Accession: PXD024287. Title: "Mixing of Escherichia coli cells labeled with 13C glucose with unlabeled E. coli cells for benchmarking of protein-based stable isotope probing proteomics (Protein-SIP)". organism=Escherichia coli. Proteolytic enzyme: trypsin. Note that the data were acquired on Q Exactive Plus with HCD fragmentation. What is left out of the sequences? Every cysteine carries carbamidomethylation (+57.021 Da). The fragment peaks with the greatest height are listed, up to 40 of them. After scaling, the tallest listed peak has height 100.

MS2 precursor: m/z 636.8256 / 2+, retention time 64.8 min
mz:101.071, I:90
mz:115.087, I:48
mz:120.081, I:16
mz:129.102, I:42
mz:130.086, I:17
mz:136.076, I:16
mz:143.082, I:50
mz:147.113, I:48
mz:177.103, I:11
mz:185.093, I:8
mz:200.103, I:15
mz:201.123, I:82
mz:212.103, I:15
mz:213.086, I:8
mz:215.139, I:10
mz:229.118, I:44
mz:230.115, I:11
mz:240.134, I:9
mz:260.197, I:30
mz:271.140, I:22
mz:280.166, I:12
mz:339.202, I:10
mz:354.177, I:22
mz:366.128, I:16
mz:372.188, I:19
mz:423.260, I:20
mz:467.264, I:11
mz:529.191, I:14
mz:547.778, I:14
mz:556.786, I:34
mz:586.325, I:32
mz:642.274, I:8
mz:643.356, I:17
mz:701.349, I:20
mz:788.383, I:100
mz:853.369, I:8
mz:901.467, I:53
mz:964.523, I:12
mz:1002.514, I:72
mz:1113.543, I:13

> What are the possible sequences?
AAQTLSDYYIK (near certain)

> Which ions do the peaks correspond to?
Imm-Q = 101.071, a2 = 115.087, y1-H2O = 129.102, y1-NH3 = 130.086, Imm-Y = 136.076, b2 = 143.082, y1 = 147.113, internal AQ = 200.103, internal LS = 201.123, internal QT-H2O = 212.103, internal TL = 215.139, internal QT = 230.115, y2 = 260.197, b3 = 271.140, b4-H2O = 354.177, internal SDY = 366.128, b4 = 372.188, y3 = 423.260, b5-H2O = 467.264, internal SDYY = 529.191, y9-H2O²⁺ = 556.786, y4 = 586.325, y5 = 701.349, y6 = 788.383, y7 = 901.467, y8 = 1002.514, y9-NH3 = 1113.543